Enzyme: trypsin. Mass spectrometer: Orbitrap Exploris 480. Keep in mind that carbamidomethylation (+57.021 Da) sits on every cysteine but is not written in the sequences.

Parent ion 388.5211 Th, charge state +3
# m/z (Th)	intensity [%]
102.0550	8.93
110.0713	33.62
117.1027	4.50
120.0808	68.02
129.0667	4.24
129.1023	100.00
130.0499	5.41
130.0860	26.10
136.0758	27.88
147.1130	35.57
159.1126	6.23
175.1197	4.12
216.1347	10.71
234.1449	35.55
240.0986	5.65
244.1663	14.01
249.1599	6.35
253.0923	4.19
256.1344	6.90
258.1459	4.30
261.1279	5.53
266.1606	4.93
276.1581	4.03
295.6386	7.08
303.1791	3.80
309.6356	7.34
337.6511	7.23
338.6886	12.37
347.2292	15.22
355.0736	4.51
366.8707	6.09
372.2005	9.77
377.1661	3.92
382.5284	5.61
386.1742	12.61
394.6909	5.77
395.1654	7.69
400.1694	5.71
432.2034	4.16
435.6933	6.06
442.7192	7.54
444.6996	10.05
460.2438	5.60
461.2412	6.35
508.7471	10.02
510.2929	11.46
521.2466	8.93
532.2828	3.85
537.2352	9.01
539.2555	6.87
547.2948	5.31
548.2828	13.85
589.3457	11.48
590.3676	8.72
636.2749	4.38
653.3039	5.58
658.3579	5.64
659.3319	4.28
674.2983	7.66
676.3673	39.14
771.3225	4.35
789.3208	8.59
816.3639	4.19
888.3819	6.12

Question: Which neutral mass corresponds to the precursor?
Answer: 1162.541 Da = 3 × (m/z − 1.00728).

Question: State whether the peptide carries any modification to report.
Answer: Modifications to report: none.

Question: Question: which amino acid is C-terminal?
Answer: Lysine, symbol K.

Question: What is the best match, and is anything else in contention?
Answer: FKVDHCTEK
Confidence in the match: 0.99

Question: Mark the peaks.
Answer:
* 102.0550 = Imm-E
* 110.0713 = Imm-H
* 120.0808 = Imm-F
* 129.1023 = y1-18
* 130.0860 = y1-17
* 147.1130 = y1
* 258.1459 = y2-18
* 276.1581 = y2
* 337.6511 = y5^2+
* 395.1654 = y6^2+
* 508.7471 = y8^2+
* 537.2352 = y4
* 674.2983 = y5
* 789.3208 = y6
* 888.3819 = y7
Another precursor seems to contribute: HKDGTNYLSK, 3+, precursor 388.20. Ions: y2 234.1449, b2 266.1606, y3 347.2292, y4 510.2929, b5 539.2555, b6 653.3039, b7 816.3639